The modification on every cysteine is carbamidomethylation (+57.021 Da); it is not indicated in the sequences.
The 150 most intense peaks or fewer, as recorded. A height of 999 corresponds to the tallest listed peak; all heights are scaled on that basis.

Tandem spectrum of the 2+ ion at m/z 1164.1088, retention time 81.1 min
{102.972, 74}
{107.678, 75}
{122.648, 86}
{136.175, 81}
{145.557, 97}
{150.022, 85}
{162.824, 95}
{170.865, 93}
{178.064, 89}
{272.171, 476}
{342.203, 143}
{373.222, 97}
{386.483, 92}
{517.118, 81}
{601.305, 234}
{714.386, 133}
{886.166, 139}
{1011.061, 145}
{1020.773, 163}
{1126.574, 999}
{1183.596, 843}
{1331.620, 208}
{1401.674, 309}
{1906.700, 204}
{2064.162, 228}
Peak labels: 272.171 y2 +PR, 373.222 y3 +T, 1126.574 y11, 1183.596 y12 +G, 1401.674 y14 +AM[Oxidation], 342.203 b3 +LID, 714.386 b6 +LQM
Best candidate: LIDLQMIVAM[Oxidation]GPPSTGNTVTPR [0.90]
Modifications: oxidation on M10
Chemical formula: C100H171N27O32S2
Calculated mass: 2326.2025 Da
Matched intensity: 57%
Bond coverage: 7 of 21
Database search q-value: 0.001
From protein: Dynein axonemal heavy chain 7 (Dhc36C, A0A6H2EJG3)
Protein positions: 2074-2095
Organism: Drosophila melanogaster
Measured neutral mass: 2326.203 Da
Residues the ladder does not order: L1-D3, L4-M6, I7-V8, A9-M10, P12-V19, P21-R22

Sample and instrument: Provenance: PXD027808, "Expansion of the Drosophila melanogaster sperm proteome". The sample is from Drosophila melanogaster. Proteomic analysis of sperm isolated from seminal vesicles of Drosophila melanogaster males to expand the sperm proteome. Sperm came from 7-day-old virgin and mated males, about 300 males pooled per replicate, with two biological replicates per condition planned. Proteolysis: trypsin. Instrument used: Q Exactive.